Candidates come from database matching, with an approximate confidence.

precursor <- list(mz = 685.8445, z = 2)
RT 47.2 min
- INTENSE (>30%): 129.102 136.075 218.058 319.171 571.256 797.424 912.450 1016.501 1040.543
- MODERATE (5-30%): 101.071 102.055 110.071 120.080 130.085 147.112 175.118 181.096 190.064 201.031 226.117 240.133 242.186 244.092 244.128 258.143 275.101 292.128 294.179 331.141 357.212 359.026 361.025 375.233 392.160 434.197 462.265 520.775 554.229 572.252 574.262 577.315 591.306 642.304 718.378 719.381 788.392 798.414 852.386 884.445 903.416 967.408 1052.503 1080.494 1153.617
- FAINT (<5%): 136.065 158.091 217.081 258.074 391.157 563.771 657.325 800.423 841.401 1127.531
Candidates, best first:
1) GC[+57.0215]IKDIIHDSGR 0.99
Modified residues: carbamidomethylation on C2; Calculated monoisotopic mass: 1369.6772 Da; Share of listed intensity explained: 44%; Cleavages seen: 9 of 11; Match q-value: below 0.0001; Organism: Mytilus edulis; Neutral mass: 1369.674 Da; Residues whose order the peaks leave open: S10-G11
Assigned peaks:
mz,ion
110.071,H immonium
158.091,y1-NH3
175.118,y1
190.064,a2
218.058,b2
242.186,int. IK
244.128,int. KD
319.171,y3
331.141,b3
357.212,int. IKD
434.197,y4
520.775,y9²⁺
554.229,y5-NH3
571.256,y5
574.262,b5
577.315,y10²⁺
657.325,y11²⁺
797.424,y7
800.423,b7
912.450,y8
1040.543,y9
1153.617,y10

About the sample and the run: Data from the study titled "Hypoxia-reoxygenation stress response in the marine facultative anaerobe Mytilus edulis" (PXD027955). organism=Mytilus edulis. Experimental condition: material: digestive gland mitochondria; extract: phosphoprotein enrichment; treatment: normoxic control. The proteins underwent trypsin digestion. The experiment used Q Exactive as its mass spectrometer.